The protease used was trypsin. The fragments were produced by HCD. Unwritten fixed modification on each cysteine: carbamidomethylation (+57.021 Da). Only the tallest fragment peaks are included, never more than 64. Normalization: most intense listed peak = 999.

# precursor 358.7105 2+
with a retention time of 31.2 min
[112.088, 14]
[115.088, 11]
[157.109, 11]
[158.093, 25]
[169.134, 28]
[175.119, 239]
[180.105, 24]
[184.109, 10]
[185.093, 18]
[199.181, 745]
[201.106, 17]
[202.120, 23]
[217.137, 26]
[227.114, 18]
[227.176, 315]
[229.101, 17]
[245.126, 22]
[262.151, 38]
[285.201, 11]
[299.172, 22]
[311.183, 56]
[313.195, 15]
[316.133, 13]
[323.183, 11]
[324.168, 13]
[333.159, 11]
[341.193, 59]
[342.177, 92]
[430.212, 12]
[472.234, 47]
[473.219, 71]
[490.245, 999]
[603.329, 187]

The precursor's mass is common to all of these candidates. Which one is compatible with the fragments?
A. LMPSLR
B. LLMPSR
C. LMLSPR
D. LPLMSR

It's B: LLMPSR. b and y ion matches: 2 for A, 5 for B, 2 for C and 3 for D.

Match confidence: 0.95
Fragment annotation: 112.088 imm. R-17, 157.109 y1-18, 158.093 y1-17, 175.119 y1, 185.093 internal-PS, 199.181 a2, 201.106 internal-MP-28, 227.176 b2, 229.101 internal-MP, 245.126 y2-17, 262.151 y2, 316.133 internal-MPS, 341.193 y3-18, 342.177 y3-17, 472.234 y4-18, 473.219 y4-17, 490.245 y4, 603.329 y5